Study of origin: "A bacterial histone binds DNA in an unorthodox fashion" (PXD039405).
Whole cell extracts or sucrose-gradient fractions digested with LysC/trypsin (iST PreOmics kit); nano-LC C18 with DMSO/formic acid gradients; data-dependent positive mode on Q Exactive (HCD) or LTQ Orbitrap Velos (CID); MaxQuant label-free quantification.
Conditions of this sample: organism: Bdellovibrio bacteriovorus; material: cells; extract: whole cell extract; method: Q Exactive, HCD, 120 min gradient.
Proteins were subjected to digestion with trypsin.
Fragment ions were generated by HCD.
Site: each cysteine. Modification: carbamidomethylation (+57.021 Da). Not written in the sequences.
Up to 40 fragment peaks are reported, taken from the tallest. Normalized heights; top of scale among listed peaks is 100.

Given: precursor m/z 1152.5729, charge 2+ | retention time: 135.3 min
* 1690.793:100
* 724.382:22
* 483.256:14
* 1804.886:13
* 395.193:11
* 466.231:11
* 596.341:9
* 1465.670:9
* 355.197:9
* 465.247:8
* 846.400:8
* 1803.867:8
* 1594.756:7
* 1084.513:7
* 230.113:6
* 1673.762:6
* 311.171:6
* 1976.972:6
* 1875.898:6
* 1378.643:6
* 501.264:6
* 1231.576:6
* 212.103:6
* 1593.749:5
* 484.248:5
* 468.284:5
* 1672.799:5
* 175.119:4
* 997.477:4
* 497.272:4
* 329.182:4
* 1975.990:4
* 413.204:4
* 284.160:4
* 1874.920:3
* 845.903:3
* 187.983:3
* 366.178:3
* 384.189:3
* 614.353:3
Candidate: QTVTALPGASFFSSADSFAMIR
Probability correct: 0.99
Next best: none
PTMs: none | Calculated monoisotopic mass: 2303.1256 Da | Precursor error: +2.4 ppm | Share of listed intensity explained: 74% | Backbone bonds with an ion: 13 of 21 | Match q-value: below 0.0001 | Neutral mass: 2303.131 Da
Explained peaks:
175.119 y1
212.103 b2-H2O
230.113 b2
311.171 b3-H2O
329.182 b3
413.204 b4-NH3
483.256 b5-H2O
484.248 b5-NH3
501.264 b5
596.341 b6-H2O
614.353 b6
724.382 y6
845.903 y16^2
997.477 y9
1084.513 y10
1231.576 y11
1378.643 y12
1465.670 y13
1593.749 y15
1594.756 y15 iso1
1672.799 y16-H2O
1673.762 y16-NH3
1690.793 y16
1803.867 y17
1874.920 y18
1975.990 y19